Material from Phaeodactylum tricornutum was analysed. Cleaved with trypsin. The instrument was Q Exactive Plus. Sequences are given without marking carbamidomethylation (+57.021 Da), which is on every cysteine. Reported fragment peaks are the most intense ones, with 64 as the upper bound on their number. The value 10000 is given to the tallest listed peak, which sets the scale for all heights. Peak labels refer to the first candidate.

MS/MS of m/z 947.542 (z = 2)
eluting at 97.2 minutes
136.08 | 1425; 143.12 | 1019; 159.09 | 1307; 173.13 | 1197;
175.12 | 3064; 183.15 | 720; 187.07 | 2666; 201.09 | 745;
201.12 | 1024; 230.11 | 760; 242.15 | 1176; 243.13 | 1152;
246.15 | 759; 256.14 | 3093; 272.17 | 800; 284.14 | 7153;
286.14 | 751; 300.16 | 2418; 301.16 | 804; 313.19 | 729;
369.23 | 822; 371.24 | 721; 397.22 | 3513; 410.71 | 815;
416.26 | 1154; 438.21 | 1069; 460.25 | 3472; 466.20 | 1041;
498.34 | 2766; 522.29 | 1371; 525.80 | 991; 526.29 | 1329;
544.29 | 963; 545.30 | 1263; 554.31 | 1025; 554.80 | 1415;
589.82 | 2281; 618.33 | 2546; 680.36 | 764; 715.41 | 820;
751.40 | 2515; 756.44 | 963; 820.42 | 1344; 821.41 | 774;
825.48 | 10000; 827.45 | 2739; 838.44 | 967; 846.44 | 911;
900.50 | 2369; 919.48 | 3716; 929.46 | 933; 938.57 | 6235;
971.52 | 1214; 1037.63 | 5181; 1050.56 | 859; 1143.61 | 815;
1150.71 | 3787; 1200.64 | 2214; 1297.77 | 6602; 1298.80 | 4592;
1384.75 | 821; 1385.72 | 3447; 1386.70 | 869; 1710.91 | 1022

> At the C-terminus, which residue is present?
Arginine, written R.

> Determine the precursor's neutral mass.
Result 1893.069 Da; calc: (m/z − 1.00728) × 2.

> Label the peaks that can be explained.
y1 +R 175.12
y4 +PLL 498.34
y7 +PTE 825.48
y8 +I 938.57
y9 +V 1037.63
y10 +L 1150.71
y11 +F 1297.77
b2 +EA 201.09
b4-H2O 466.20
int PWI 397.22
int PWIF 544.29
int PWIFLV 756.44
immonium W 159.09

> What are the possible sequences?
EAPWIFLVIPTEPLLR
Match confidence: confident
Other contenders: none found

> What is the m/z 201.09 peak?
It is b2 at m/z 201.09: the first 2 residues (EA), charge 1+.

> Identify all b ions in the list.
b2.